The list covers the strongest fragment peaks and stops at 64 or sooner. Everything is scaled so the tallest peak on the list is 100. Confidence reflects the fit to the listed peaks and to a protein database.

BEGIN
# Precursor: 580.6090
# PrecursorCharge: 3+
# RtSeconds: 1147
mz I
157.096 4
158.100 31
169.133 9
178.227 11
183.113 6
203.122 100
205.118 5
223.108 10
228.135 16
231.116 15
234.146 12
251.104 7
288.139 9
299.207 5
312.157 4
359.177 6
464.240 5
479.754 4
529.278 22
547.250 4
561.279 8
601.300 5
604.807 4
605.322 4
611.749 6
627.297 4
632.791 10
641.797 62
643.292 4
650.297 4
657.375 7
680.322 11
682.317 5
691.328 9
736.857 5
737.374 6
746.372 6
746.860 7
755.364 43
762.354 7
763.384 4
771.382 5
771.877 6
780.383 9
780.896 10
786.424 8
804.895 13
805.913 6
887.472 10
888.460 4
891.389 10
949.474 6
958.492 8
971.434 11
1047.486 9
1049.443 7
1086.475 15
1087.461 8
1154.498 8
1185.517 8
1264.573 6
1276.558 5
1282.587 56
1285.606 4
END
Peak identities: y2 +SK (234.146), y4 +TE (464.240), y5 +H (601.300), y9 (1086.475), y10 +V (1185.517), y11 +P (1282.587), y11++ (641.797), y12++ +V (691.328), y14++ +GA (755.364), y15++ +V (804.895), b2 +MV (231.116), b3 +G (288.139), b4 +A (359.177), b12 (1276.558), y11-H2O (1264.573), y11-H2O++ (632.791), y12-H2O++ (682.317), b13-H2O++ (680.322), a2 (203.122), int. VGA (228.135)
First choice: MVGAVPVDGYQHTESK, carrying a sodium ion in place of a proton (+21.982 Da) at an undetermined site, 90%
From protein: Uncharacterized protein (I4F81_006699, A0ACC3C1X9)
Location: 172-187
Precursor neutral mass: 1738.805 Da

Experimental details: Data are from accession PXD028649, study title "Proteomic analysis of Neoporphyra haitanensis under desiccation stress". Sample origin: Pyropia haitanensis. Sample conditions: material: thalli; treatment: hydrated (control). Enzyme used for proteolysis: trypsin. The fragmentation method was HCD, and the measurements were made on Orbitrap Fusion Lumos.